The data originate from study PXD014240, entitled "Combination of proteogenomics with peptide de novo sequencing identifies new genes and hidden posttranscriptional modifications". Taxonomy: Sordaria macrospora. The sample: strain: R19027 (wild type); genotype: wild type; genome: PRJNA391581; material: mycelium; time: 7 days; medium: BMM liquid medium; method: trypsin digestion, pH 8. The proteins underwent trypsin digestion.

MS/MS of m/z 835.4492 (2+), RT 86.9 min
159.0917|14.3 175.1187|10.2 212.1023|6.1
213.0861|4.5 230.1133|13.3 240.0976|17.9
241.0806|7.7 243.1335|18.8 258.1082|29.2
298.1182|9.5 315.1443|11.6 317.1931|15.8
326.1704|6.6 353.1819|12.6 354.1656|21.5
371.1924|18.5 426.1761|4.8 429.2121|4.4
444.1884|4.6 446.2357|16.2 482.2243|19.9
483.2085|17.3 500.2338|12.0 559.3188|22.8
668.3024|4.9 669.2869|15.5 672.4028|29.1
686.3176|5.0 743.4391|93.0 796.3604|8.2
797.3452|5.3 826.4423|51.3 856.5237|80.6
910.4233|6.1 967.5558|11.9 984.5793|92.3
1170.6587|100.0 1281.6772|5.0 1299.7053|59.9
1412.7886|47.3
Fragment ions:
175.1187  y1 +R
317.1931  y3 +AA
446.2357  y4 +E
559.3188  y5 +L
672.4028  y6 +L
743.4391  y7 +A
856.5237  y8 +I
984.5793  y9 +Q
1170.6587  y10 +W
1299.7053  y11 +E
1412.7886  y12 +L
258.1082  b2 +QE
371.1924  b3 +L
500.2338  b4 +E
686.3176  b5 +W
429.2121  y4-NH3
967.5558  y9-NH3
240.0976  b2-H2O
241.0806  b2-NH3
353.1819  b3-H2O
354.1656  b3-NH3
482.2243  b4-H2O
483.2085  b4-NH3
668.3024  b5-H2O
669.2869  b5-NH3
796.3604  b6-H2O
797.3452  b6-NH3
910.4233  b7-NH3
230.1133  a2
826.4423  parent-H2O^2+
243.1335  EL internal
315.1443  WQ internal
426.1761  EWQ-H2O internal
444.1884  EWQ internal
159.0917  imm W
Ranked matches:
1) QELEWQIALLEAAR - very strong
PTMs: none
Formula: C75H120N20O23
Calculated mass: 1668.8835 Da
Precursor error: +0.2 ppm
Species: Sordaria macrospora
Observed mass: 1668.884 Da